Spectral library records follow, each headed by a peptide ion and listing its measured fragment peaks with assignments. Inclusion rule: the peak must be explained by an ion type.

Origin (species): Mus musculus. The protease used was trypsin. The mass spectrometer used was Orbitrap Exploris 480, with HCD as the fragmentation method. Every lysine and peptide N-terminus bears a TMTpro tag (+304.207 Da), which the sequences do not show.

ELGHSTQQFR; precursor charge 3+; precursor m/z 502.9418
120.082	9	immonium F
158.093	7	y1-NH3
167.094	9	internal GH-CO
175.120	24	y1
195.089	6	internal GH
197.105	4	internal HS-CO
225.100	6	internal HS
230.115	4	internal TQ
257.126	3	internal QQ
305.163	5	y2-NH3
305.216	7	whole tag
317.148	3	internal STQ
322.190	8	y2
371.217	7	b4++
405.728	5	b5-H2O++
406.265	8	a1
414.734	7	b5++
433.222	6	y3-NH3
434.260	38	b1
450.249	10	y3
452.228	7	y7++
456.252	5	b6-H2O++
480.740	4	y8++
496.938	7	prec-H2O+++
519.350	6	a2
520.283	3	b7-H2O++
547.345	25	b2
560.298	3	y4-H2O
561.282	5	y4-NH3
576.373	3	a3
578.309	17	y4
604.367	100	b3
679.357	44	y5
741.428	4	b4
748.379	9	y6-H2O
766.389	86	y6
903.448	9	y7
942.461	5	y8-H2O
960.471	18	y8
1073.555	8	y9
P(correct): 99%

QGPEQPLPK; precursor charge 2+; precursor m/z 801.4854
155.082	1	internal GP
227.104	2	internal PE
284.126	2	internal GPE
305.216	10	whole tag
355.163	4	internal PEQ
405.280	9	a1
412.186	4	internal GPEQ
433.276	32	b1
451.323	6	y1
490.298	18	b2
548.376	100	y2
565.301	2	internal PEQPL
587.352	1	b3
661.462	3	y3
688.398	6	a4
716.394	21	b4
740.504	1	y4-H2O
758.515	35	y4
792.479	3	prec-H2O++
792.976	4	prec-NH3++
816.459	10	a5
827.429	2	b5-NH3
844.454	46	b5
869.547	6	y5-NH3
886.574	3	y5
941.507	6	b6
1026.597	8	a7
1036.585	1	b7-H2O
1037.569	3	b7-NH3
1054.592	23	b7
1112.670	5	y7
1169.694	10	y8
P(correct): 99%

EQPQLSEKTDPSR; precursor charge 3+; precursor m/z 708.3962
175.120	16	y1
185.093	2	internal PS
226.120	4	internal QP
245.126	2	y2-NH3
305.216	3	whole tag
341.196	6	y3-H2O
342.180	7	y3-NH3
359.206	100	y3
406.265	3	a1
434.260	12	b1
457.207	1	y4-NH3
534.325	4	a2
562.320	21	b2
575.283	1	y5
649.389	3	internal SEK
781.436	3	y11++
781.935	4	y11++ M+1
787.431	5	b4
836.957	2	y12-NH3++
882.992	8	b10++
883.493	16	b5-NH3
900.516	3	b5
1007.587	1	y6
1116.593	2	b7
1223.662	3	y8
1224.668	3	y8 M+1
1336.754	2	y9
1561.861	5	y11
1562.864	9	y11 M+1
P(correct): 99%

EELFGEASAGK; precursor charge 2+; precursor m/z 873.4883
120.081	18	immonium F
305.215	90	whole tag
406.265	33	a1
434.259	45	b1
451.323	100	y1
508.344	52	y2
535.308	19	a2
563.304	92	b2
579.383	36	y3
666.415	41	y4
676.388	85	b3
737.455	35	y5
823.457	37	b4
864.978	24	prec-NH3++
923.516	59	y7
1009.523	53	b6
1070.585	37	y8
1080.561	46	b7
1167.589	38	b8
1183.671	20	y9
P(correct): 99%

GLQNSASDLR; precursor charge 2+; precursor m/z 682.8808
158.093	4	y1-NH3
175.120	26	y1
242.152	1	internal LQ
271.178	6	y2-NH3
288.205	100	y2
305.216	6	whole tag
362.238	9	b1
447.329	3	a2
475.323	8	b2
561.302	4	y5
603.383	8	b3
648.334	3	y6
673.877	2	prec-H2O++
689.430	2	a4
717.426	6	b4
745.352	3	y7-NH3
762.380	4	y7
776.464	2	a5
804.460	4	b5
875.497	4	b6
890.439	5	y8
1003.524	3	y9
1060.540	4	b8-NH3
1077.558	17	b8
P(correct): 99%

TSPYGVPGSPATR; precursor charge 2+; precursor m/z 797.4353
158.093	6	y1-NH3
175.120	36	y1
242.115	10	internal PGS
259.142	10	y2-NH3
270.146	5	internal PAT
305.216	19	whole tag
318.146	8	internal PYG
378.269	10	a1
406.264	45	b1
410.206	10	internal PGSPA
427.233	28	y4-NH3
444.259	22	y4
465.302	7	a2
475.286	12	b2-H2O
493.297	43	b2
511.254	6	internal PGSPAT
531.292	5	y5
668.340	37	y7-NH3
685.367	100	y7
725.420	8	a4
753.415	13	b4
784.436	11	y8
788.430	13	prec-H2O++
810.437	54	b5
841.457	29	y9
881.512	26	a6
909.506	64	b6
1004.521	8	y10
1101.575	73	y11
1150.614	7	b9
1188.607	52	y12
P(correct): 99%